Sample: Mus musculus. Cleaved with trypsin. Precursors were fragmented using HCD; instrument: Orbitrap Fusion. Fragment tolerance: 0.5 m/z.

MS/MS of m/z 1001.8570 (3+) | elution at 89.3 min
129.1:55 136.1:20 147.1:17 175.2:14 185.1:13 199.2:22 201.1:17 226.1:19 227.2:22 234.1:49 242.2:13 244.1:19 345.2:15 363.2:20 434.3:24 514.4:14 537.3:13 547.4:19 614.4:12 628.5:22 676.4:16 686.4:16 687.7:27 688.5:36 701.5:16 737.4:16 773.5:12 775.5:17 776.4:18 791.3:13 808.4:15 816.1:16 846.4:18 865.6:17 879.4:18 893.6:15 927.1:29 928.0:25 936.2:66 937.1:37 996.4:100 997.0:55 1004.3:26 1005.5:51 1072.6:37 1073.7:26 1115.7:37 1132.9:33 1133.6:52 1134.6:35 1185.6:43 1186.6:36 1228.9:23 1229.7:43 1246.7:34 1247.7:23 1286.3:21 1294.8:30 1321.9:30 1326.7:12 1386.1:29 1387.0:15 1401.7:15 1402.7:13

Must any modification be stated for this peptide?
The answer is no.

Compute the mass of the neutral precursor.
Neutral mass = 3 × (m/z − 1.00728) = 3002.549 Da.

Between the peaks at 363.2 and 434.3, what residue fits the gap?
The interval measures 71.1 and matches alanine (A), residue mass 71.0.

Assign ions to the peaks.
129.1 [y1-H2O+] | 147.1 [y1+] | 199.2 [a2+] | 227.2 [b2+] | 234.1 [y2+] | 345.2 [y3-H2O+] | 363.2 [y3+] | 434.3 [y4+] | 547.4 [y5+] | 676.4 [y6+] | 701.5 [b12++] | 775.5 [y7+] | 879.4 [b15++] | 936.2 [b16++] | 1005.5 [y9+] | 1072.6 [b9+] | 1073.7 [b9+ isotope] | 1133.6 [y10+] | 1134.6 [y10+ isotope] | 1185.6 [b10+] | 1186.6 [b10+ isotope] | 1246.7 [y11+] | 1247.7 [y11+ isotope] | 1386.1 [b24++] | 1401.7 [b12+] | 1402.7 [b12+ isotope]

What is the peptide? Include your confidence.
LIMSERDQVISELDKLQTEVELAESK [high]

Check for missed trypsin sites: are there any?
The chain stayed uncut after R6 and K15, which makes 2.

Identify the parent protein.
Disks large homolog 5 (Dlg5, E9Q9R9), residues 434 to 459.